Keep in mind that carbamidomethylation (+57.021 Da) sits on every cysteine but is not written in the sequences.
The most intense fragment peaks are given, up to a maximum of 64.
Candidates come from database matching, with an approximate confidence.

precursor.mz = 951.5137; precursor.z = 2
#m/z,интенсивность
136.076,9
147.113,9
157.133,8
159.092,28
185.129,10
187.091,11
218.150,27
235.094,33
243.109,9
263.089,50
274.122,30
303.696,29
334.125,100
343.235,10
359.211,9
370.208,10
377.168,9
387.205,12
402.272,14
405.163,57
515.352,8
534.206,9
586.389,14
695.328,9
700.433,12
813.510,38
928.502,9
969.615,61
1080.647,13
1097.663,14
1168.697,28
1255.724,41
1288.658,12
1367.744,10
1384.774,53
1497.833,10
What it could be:
  MMAAIESAQGVLNALAIAK: 0.99
Modified residues: none | Calculated monoisotopic mass: 1901.0114 Da | Mass error: +0.7 ppm | Matched intensity: 81% | Cleavages seen: 15 of 18 | Protein: Citrate lyase subunit beta (citE, A0AAX1K3W3) | Residues: 124-142 | Species: Streptococcus mutans | Order taken from the database: G10-V11, A16-I17
Peak identities: y1 = 147.113 | y2 = 218.150 | y4 = 402.272 | y5 = 515.352 | y6 = 586.389 | y7 = 700.433 | y8 = 813.510 | y10 = 969.615 | y11 = 1097.663 | y12 = 1168.697 | y13 = 1255.724 | y14 = 1384.774 | b2 = 263.089 | b3 = 334.125 | b4 = 405.163 | y11-NH3 = 1080.647 | y14-NH3 = 1367.744 | a2 = 235.094 | a4 = 377.168 | AI-CO internal = 157.133 | AI internal = 185.129 | MAA internal = 274.122 | NALA internal = 370.208 | MAAI internal = 387.205

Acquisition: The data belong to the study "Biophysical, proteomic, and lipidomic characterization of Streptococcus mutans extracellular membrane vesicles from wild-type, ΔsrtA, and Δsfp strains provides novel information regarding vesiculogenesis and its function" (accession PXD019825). Taxonomy: Streptococcus mutans serotype C. Sample conditions: material: cytoplasmic membrane; medium: Terleckyj defined medium; genotype: sfp deletion. Cleavage enzyme: trypsin. Analysis was carried out on Q Exactive HF.